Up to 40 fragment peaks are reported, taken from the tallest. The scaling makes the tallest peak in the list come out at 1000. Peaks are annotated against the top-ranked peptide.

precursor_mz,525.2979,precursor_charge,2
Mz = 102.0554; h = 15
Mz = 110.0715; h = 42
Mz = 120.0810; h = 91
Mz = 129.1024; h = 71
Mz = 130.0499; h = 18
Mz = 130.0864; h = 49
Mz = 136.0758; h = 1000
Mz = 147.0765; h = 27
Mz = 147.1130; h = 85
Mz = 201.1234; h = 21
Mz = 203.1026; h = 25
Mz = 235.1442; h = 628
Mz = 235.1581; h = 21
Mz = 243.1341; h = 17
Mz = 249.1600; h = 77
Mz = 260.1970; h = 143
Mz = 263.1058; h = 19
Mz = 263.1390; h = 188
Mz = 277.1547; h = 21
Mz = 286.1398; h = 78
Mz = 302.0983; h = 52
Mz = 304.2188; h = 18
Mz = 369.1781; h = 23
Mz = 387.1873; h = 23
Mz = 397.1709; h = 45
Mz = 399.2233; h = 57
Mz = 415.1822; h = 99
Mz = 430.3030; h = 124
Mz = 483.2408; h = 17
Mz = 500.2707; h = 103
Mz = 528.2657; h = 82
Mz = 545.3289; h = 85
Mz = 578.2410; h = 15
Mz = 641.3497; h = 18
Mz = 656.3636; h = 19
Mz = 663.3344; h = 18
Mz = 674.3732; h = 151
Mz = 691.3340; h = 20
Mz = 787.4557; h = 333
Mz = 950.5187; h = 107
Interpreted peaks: 147.11 y1 +K, 260.20 y2 +I, 430.30 y4 +GL, 545.33 y5 +D, 674.37 y6 +E, 787.46 y7 +L, 950.52 y8 +Y, 263.14 b2 +VY, 129.10 y1-H2O, 130.09 y1-NH3, 656.36 y6-H2O, 235.14 a2, 243.13 int(LE), 249.16 int(YL-CO), 277.15 int(YL), 286.14 int(DGL), 302.10 int(EDG), 399.22 int(DGLI), 415.18 int(LEDG), 102.06 E immonium, 136.08 Y immonium
Call: VYLEDGLIK
Probability: 99%
Modifications: none; Calculated mass: 1048.5805 Da; Precursor error: +0.7 ppm; Intensity explained: 84%; Bonds covered: 7 of 8; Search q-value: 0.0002; Species: Homo sapiens; Precursor neutral mass: 1048.581 Da; Peptide ends: one end was not made by the enzyme; Order taken from the database: G6-L7

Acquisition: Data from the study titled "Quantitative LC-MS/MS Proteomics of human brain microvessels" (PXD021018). Species: Homo sapiens. Sample details: material: brain microvessels; extract: tryptic peptides (FASP). The protein sample was treated with trypsin for digestion. Note that the data were acquired on Q Exactive HF with HCD fragmentation.